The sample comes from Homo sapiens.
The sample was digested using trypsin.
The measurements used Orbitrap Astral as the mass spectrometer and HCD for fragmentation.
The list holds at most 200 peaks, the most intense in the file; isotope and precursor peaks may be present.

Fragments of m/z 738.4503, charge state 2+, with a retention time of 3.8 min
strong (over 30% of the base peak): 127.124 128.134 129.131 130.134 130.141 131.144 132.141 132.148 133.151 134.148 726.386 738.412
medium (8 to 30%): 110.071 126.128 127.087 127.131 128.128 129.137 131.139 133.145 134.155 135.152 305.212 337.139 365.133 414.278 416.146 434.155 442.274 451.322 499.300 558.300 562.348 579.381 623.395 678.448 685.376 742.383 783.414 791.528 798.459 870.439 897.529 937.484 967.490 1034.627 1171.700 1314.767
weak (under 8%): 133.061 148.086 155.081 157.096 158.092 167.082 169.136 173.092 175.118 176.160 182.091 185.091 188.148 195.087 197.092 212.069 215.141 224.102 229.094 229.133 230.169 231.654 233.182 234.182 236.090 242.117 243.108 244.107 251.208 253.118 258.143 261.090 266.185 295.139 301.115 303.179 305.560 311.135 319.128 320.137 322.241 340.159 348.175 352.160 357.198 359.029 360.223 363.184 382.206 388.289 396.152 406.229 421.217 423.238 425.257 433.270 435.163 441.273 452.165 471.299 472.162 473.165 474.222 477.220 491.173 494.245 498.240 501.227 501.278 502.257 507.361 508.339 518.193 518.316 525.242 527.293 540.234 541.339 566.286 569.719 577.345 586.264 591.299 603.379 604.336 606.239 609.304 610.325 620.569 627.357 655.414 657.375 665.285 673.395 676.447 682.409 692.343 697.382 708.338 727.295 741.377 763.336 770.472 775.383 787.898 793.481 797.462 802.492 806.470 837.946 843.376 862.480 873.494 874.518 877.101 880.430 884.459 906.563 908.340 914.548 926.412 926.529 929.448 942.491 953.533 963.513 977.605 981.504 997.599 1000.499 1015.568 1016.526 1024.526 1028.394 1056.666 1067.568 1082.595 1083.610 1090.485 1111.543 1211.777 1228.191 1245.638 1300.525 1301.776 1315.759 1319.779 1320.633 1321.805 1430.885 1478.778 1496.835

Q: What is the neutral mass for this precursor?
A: In daltons, 1474.886, from (m/z − 1.00728) × 2.

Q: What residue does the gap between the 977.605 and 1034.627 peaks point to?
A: With a residue mass of 57.021, glycine (G) matches the gap of 57.022.

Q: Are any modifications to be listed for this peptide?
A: Yes, the peptide has a TMTpro tag on the N-terminus and a TMTpro tag on K7.

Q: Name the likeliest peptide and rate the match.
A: [+304.2071]-HGWIVQK[+304.2071]
Confidence: 0.99

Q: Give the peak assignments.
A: 133.15 (tag reporter), 130.14 (tag reporter), 129.13 (tag reporter), 132.14 (tag reporter), 128.13 (tag reporter), 127.12 (tag reporter), 132.15 (tag reporter), 134.15 (tag reporter), 130.13 (tag reporter), 131.14 (tag reporter), 134.16 (tag reporter), 128.13 (tag reporter), 442.27 (b1), 133.15 (tag reporter), 451.32 (y1), 135.15 (tag reporter), 126.13 (tag reporter), 127.13 (tag reporter), 678.45 (y3), 897.53 (b5), 305.21 (cleaved tag), 129.14 (tag reporter), 131.14 (tag reporter), 110.07 (imm H), 579.38 (y2), 1034.63 (y6), 685.38 (b3), 798.46 (b4), 414.28 (a1), 791.53 (y4), 499.30 (b2), 562.35 (y2-NH3), 977.61 (y5), 471.30 (a2), 657.38 (a3)

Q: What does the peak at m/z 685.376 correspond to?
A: The ion b3 gives the peak at m/z 685.376; it corresponds to the first 3 residues (HGW), charge 1+.

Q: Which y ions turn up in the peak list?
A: y1, y2, y3, y4, y5 and y6.

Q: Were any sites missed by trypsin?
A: None were missed.